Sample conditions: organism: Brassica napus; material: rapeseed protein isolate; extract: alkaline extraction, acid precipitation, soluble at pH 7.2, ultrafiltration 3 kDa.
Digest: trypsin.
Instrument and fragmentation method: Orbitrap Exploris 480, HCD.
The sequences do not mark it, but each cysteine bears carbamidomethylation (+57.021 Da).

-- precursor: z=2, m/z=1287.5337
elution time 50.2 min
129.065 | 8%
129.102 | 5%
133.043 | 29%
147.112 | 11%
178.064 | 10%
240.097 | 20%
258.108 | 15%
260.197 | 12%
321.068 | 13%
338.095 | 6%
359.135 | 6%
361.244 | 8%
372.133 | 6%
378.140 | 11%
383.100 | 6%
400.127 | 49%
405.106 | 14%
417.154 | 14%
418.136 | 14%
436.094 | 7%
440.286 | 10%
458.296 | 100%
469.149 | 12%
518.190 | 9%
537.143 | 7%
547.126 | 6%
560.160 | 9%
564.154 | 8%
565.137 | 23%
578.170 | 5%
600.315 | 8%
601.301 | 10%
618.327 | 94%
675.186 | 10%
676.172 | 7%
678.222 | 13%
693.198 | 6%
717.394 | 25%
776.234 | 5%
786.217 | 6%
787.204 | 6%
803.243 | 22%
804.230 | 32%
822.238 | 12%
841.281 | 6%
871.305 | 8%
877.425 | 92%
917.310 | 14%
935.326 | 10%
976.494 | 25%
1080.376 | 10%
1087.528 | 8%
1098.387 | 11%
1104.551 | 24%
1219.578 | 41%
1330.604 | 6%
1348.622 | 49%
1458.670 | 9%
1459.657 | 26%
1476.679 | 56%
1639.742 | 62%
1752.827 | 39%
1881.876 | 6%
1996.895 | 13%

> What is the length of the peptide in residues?
20 amino acid residues.

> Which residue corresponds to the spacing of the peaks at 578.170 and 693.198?
The gap comes to 115.028. The residue that fits is asparagine (N) with deamidation, residue mass 115.027.

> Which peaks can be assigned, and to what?
147.112 [y1 +K]; 260.197 [y2 +L]; 361.244 [y3 +T]; 458.296 [y4 +P]; 618.327 [y5 +C]; 717.394 [y6 +V]; 877.425 [y7 +C]; 976.494 [y8 +V]; 1104.551 [y9 +Q]; 1219.578 [y10 +D]; 1348.622 [y11 +E]; 1476.679 [y12 +Q]; 1639.742 [y13 +Y]; 1752.827 [y14 +L]; 1881.876 [y15 +E]; 1996.895 [y16 +N(deam)]; 258.108 [b2 +EQ]; 418.136 [b3 +C]; 578.170 [b4 +C]; 693.198 [b5 +N(deam)]; 822.238 [b6 +E]; 935.326 [b7 +L]; 1098.387 [b8 +Y]; 129.102 [y1-H2O]; 440.286 [y4-H2O]; 600.315 [y5-H2O]; 601.301 [y5-NH3]; 1087.528 [y9-NH3]; 1330.604 [y11-H2O]; 1458.670 [y12-H2O]; 1459.657 [y12-NH3]; 240.097 [b2-H2O]; 400.127 [b3-H2O]; 560.160 [b4-H2O]; 675.186 [b5-H2O]; 676.172 [b5-NH3]; 804.230 [b6-H2O]; 917.310 [b7-H2O]; 1080.376 [b8-H2O]; 321.068 [CC internal]; 359.135 [CPT internal]; 405.106 [CN(deam)E internal]; 436.094 [CCN(deam) internal]; 518.190 [CN(deam)EL internal]; 564.154 [QCCN(deam) internal]; 565.137 [CCN(deam)E internal]; 133.043 [immonium C(cam)]

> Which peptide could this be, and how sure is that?
#1 EQCCN(deam)ELYQEDQVCVCPTLK (99%)

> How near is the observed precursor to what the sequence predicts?
Error in ppm: -0.5 (calculated m/z 1287.5344).

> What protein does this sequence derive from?
Napin-1A (P24565, Brassica napus), residues 43 to 62 (not unique: other genes encoding it, 3).

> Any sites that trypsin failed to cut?
The peptide contains none.